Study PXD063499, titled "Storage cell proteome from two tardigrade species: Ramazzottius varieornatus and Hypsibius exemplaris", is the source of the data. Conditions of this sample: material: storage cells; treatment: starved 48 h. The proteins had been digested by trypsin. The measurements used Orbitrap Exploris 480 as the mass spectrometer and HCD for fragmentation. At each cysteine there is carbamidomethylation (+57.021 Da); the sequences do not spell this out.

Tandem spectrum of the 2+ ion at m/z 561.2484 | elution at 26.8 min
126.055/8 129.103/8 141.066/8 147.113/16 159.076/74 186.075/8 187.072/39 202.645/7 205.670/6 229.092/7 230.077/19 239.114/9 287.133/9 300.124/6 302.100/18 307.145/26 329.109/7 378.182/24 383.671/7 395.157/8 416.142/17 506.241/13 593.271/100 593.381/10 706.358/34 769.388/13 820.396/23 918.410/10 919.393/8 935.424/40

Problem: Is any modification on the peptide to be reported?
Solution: No.

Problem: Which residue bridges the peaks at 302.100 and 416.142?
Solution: The separation is 114.042, consistent with asparagine (N) at residue mass 114.043.

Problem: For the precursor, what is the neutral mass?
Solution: Take the m/z, subtract 1.00728, multiply what remains by 2, and you get 1120.482 Da.

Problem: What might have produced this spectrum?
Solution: {"DADNISQACK": 0.99}

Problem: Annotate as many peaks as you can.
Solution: 593.27 y_5; 159.08 a_2; 935.42 y_8; 187.07 b_2; 706.36 y_6; 307.15 y_2; 378.18 y_3; 820.40 y_7; 230.08 int. DN; 302.10 b_3; 416.14 b_4; 147.11 y_1; 506.24 y_4; 918.41 y_8-NH3; 129.10 y_1-H2O

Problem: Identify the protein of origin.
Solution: Large ribosomal subunit protein uL22 (RvY_13994-1, A0A1D1VUZ2, Ramazzottius varieornatus), residues 7 to 16.

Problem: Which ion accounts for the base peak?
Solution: Peak at m/z 593.271, assigned y_5: the last 5 residues (SQACK), charge 1+.